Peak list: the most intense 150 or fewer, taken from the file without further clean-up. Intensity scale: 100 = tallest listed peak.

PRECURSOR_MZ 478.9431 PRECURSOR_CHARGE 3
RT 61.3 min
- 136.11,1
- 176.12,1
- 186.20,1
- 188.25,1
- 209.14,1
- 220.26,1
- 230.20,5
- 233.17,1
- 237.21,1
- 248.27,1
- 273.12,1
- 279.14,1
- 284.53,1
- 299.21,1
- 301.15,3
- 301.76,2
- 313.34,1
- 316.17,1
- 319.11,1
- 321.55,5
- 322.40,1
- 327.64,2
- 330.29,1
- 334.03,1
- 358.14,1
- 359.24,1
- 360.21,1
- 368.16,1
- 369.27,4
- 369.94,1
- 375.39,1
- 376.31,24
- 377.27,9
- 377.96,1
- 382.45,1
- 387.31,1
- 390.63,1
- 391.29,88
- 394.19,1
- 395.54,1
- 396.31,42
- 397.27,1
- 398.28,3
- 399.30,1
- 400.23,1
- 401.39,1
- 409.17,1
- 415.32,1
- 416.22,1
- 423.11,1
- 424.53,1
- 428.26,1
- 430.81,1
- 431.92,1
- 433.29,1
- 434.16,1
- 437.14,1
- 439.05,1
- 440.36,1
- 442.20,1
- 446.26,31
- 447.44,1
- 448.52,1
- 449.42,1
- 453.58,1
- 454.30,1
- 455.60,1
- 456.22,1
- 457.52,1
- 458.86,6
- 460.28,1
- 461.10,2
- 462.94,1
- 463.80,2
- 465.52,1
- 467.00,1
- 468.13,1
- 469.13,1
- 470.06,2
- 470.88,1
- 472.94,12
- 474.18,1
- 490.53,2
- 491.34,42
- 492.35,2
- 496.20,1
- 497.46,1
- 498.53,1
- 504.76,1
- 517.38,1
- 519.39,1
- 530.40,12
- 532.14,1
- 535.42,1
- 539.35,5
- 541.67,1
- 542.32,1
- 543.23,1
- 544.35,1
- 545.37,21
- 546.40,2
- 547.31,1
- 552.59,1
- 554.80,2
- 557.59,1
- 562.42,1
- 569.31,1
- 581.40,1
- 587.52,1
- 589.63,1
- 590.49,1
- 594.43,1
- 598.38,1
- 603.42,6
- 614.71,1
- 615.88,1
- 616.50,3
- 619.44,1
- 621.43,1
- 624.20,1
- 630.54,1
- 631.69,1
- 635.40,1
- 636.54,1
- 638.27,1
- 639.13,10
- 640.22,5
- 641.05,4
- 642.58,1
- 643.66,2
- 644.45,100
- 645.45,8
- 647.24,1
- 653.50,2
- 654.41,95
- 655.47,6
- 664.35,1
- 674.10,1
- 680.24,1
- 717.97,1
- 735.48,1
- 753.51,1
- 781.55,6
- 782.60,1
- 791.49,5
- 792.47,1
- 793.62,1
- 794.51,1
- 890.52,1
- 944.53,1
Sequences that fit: {"(+229.16)-PAFVHYDK(+229.16)": 0.99}
Modified residues: a TMT 6/10/11-plex tag on the N-terminus and a TMT 6/10/11-plex tag on K8
Elemental formula: C63[13C]8H105N13[15N]2O16
Intensity explained: 74%
Bond coverage: 6 of 7
From protein: Proline-, glutamic acid- and leucine-rich protein 1 (PELP1, Q8IZL8)
Stretches of unproven order: P1-A2
Fragment annotation:
b_4 644.45
y_3 654.41
b_5^2+ 391.29
y_2 491.34
y_4^2+ 396.31
y_1 376.31
b_3 545.37
b_7^2+ 530.40
y_1 isotope 377.27
b_4 isotope 645.45
b_5 781.55
y_3 isotope 655.47
y_4 791.49
b_2 398.28
y_3^2+ 327.64
y_2 isotope 492.35
b_3 isotope 546.40
y_4 isotope 792.47
b_5 isotope 782.60
b_2 isotope 399.30

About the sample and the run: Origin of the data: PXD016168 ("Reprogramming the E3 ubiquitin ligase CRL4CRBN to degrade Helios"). Derived from Homo sapiens. Sample details: run type: fraction series; strain: Jurkat; material: cells; health: T-cell acute lymphoblastic leukemia cell line; time: 4 hours; tmt channels: vehicle (DMSO) x3, ALV1 1 µM, ALV2 1 µM; fraction: 14. Digestion was done with trypsin. Fragmentation: CID; instrument: Orbitrap Fusion Lumos. Expect fragment mass errors of up to 0.5 m/z.